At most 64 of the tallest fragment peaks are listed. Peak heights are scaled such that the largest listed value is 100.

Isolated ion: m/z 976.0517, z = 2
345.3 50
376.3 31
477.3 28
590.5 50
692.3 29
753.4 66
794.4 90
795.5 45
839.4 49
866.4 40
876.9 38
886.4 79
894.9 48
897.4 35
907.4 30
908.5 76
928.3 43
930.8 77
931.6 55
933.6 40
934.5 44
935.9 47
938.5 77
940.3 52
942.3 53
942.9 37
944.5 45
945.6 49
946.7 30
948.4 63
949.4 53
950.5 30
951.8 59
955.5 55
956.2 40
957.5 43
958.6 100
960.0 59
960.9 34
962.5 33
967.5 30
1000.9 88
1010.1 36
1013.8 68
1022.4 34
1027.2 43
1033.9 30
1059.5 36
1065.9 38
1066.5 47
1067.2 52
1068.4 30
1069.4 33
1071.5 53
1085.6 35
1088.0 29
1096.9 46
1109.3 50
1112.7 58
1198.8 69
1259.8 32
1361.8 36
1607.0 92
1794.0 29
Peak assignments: 376.3: y1 +K(tmt); 477.3: y2 +T; 590.5: y3 +L; 1013.8: y6 +FLY; 1112.7: y7 +V; 1259.8: y8 +F; 1607.0: y11 +PSY; 345.3: b1 +(tmt)-D; 692.3: b4 +PSY; 839.4: b5 +F; 938.5: b6 +V; 1085.6: b7 +F; 1198.8: b8 +L; 1361.8: b9 +Y; 967.5: p-18(2+)
Peptide call: (tmt)-DPSYFVFLYLTK(tmt) (99%)
Modifications: a TMT 6/10/11-plex tag on the N-terminus and a TMT 6/10/11-plex tag on K12
Precursor mass error: -1.0 ppm
Explained intensity: 24%
Bonds covered: 9 of 11
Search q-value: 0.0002
Protein's organism: Homo sapiens
Neutral mass: 1950.089 Da

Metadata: Source species: Homo sapiens. Cell lysates digested, acetyl-lysine peptides enriched with an antibody, TMT-10plex labelled with a pooled bridge channel, analysed by LC-MS/MS on an Orbitrap Fusion. Conditions of this sample: material: cells; health: high grade serous ovarian cancer; extract: acetyl-lysine peptide enrichment (acetylome); multiplexed conditions: cell line pairs (platinum-sensitive and resistant), carboplatin 8 h, 24 h or vehicle, plus bridge channel. The peptides come from proteins digested with trypsin. MS instrument: Orbitrap Fusion | fragmentation: CID. Fragment masses are of low resolution, good to about 0.5 m/z.